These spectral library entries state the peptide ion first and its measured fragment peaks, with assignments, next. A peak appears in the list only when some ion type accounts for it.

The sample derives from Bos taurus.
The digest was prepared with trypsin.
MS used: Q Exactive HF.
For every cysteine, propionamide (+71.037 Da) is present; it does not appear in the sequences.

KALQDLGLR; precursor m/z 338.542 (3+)
84.045 154 immonium Q-NH3
84.081 169 immonium K-NH3
86.097 999 immonium L/I
88.040 79 immonium D
101.071 48 immonium Q
143.118 104 LG-CO internal
171.114 47 LG internal
175.119 228 y1
221.142 46 b4 2+
288.202 86 y2
313.222 57 b3
345.224 467 y3
458.312 62 y4
539.279 80 b5-NH3
556.310 224 b5
573.333 53 y5
Probability: 99%

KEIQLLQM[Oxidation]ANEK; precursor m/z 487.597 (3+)
101.071 304 immonium Q
102.055 387 immonium E
129.102 999 y1-H2O
130.086 367 y1-NH3
147.113 769 y1
258.145 193 b2
499.286 357 b4
595.345 216 b5-NH3
608.270 287 y5
612.370 591 b5
719.305 295 y6-NH3
736.330 390 y6
Probability: 99%

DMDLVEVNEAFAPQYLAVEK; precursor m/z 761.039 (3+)
201.124 109 DL-CO internal
219.080 321 a2
226.119 200 PQ internal
229.118 133 DL internal
244.092 151 NE internal
247.075 217 b2
315.130 119 NEA internal
362.102 574 b3
389.182 113 PQY internal
446.263 143 y4
474.264 537 y8 2+
475.186 245 b4
502.266 90 PQYL internal
559.348 104 y5
573.305 159 PQYLA internal
703.298 126 b6
722.410 240 y6
802.366 81 b7
850.468 99 y7
947.520 999 y8
1018.559 337 y9
1045.454 100 b9
1165.630 257 y10
1236.660 142 y11
Probability: 99%

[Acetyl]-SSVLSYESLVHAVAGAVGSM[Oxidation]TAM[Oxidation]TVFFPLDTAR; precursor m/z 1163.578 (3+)
298.140 109 b3-H2O
316.151 270 b3
347.204 204 y3
429.234 182 b4
462.230 87 y4
516.262 109 b5
661.316 105 b6-H2O
672.367 999 y6
819.439 395 y7
895.415 81 b8
966.501 744 y8
1065.557 188 y9
1166.616 236 y10
1313.653 164 y11
1315.649 234 b12
1414.729 320 b13
1485.749 292 b14
1613.829 385 b16
1712.866 358 b17
1769.938 107 b18
Probability: 99%

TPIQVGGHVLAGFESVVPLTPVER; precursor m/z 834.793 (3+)
175.119 51 y1
183.149 39 PI-CO internal
211.145 51 PI internal
312.192 43 b3
339.201 29 PIQ internal
395.713 69 b8 2+
397.232 33 y7-H2O 2+
406.237 80 y7 2+
440.251 56 b4
445.250 93 b9 2+
500.284 85 y4
501.792 53 b10 2+
537.311 66 b11 2+
565.821 80 b12 2+
601.330 67 y5
639.351 61 b13 2+
703.876 119 b14 2+
714.419 57 y6
738.385 281 b15-H2O 2+
747.394 92 b15 2+
787.918 38 b16-H2O 2+
790.415 74 b8
811.467 999 y7
889.492 52 b9
910.534 281 y8
1002.566 74 b10
1009.609 58 y9
1073.610 59 b11
1096.633 97 y10
1130.628 41 b12
1225.675 44 y11
Probability: 99%

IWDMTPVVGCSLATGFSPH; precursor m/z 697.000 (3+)
156.077 499 y1
159.092 307 immonium W
169.134 215 PV-CO internal
173.129 172 SL-CO internal
185.128 150 LA internal
197.129 287 PV internal
201.123 216 SL internal
235.119 296 y2-H2O
253.129 999 y2
272.176 186 a2
296.197 170 PVV internal
300.169 265 b2
340.160 276 y3
415.198 293 b3
544.253 320 y5
645.298 499 y6
716.329 577 y7
825.395 155 b7-H2O
829.413 224 y8
843.411 298 b7
916.450 336 y9
1147.516 212 y11
Probability: 99%